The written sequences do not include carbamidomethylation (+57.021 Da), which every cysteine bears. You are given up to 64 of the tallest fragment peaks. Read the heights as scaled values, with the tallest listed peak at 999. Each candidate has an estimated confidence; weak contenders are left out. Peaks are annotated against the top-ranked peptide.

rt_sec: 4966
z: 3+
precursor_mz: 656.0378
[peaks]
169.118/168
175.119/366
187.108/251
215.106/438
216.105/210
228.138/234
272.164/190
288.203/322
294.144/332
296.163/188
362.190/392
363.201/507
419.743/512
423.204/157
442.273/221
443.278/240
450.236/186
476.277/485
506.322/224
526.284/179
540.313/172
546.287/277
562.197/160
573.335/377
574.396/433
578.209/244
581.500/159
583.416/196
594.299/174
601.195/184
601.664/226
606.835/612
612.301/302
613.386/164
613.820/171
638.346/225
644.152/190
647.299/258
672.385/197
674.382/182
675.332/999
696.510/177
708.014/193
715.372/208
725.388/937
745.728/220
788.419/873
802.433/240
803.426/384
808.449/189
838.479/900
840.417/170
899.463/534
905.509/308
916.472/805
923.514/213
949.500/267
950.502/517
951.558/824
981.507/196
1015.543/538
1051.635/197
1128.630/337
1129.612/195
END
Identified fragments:
- 675.332: y5
- 725.388: b7
- 838.479: b8
- 788.419: y6
- 951.558: b9
- 916.472: y7
- 1015.543: y8
- 419.743: b8++
- 363.201: b7++
- 476.277: b9++
- 175.119: y1
- 1128.630: y9
- 288.203: y2
- 905.509: y16++
- 612.301: b6
- 546.287: y4
- 594.299: b6-H2O
Peptide candidates:
1. RAEPASLLLVQIEEELR | secure, 99%
Chemical formula: C86H148N24O28
Theoretical neutral mass: 1965.0895 Da
Precursor error: +1.1 ppm
Intensity explained: 45%
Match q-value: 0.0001
From protein: Signal peptidase (TGME49_214090, S8EZH5)
Position in protein: 1194-1210
Species: Toxoplasma gondii
Order taken from the database: A2-S6

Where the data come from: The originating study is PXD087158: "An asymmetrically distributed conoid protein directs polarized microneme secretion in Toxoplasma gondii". The sample is from Toxoplasma gondii ME49. Digestion: trypsin.